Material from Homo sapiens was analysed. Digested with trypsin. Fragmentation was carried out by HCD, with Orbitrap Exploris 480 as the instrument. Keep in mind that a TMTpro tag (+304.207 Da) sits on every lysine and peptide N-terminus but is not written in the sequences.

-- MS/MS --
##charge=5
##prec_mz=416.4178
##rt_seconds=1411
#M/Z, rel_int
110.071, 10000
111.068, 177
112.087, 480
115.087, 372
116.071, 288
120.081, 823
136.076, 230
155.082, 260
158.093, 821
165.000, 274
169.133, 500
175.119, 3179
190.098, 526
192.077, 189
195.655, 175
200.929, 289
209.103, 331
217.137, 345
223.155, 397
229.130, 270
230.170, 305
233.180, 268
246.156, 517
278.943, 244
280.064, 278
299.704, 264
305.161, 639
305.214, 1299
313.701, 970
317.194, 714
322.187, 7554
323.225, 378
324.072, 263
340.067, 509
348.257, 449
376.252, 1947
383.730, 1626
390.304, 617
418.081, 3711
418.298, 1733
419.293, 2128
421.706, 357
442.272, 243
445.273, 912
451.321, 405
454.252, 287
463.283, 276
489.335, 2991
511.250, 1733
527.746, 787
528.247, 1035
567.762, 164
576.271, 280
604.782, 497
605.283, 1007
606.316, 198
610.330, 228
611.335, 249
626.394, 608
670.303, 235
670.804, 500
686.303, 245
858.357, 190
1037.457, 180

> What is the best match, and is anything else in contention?
IAHIMGPPDRCEHAAR - 99%

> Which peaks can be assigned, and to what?
imm H 110.071, imm R-NH3 112.087, int(GP) 155.082, y1-NH3 158.093, y1 175.119, int(AH) 209.103, y2-NH3 229.130, y2 246.156, tag ion 305.214, b3^2 313.701, y3 317.194, int(AHI) 322.187, a1 390.304, b1 418.298, y7^2 421.706, y4 454.252, b2 489.335, y9^2 527.746, y9^2 iso1 528.247, y10-NH3^2 567.762, y10^2 576.271, y11^2 604.782, b3 626.394, y12^2 670.303, y6 686.303, y9-NH3 1037.457

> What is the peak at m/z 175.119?
m/z 175.119, ion y1, the last residue (R), charge 1+.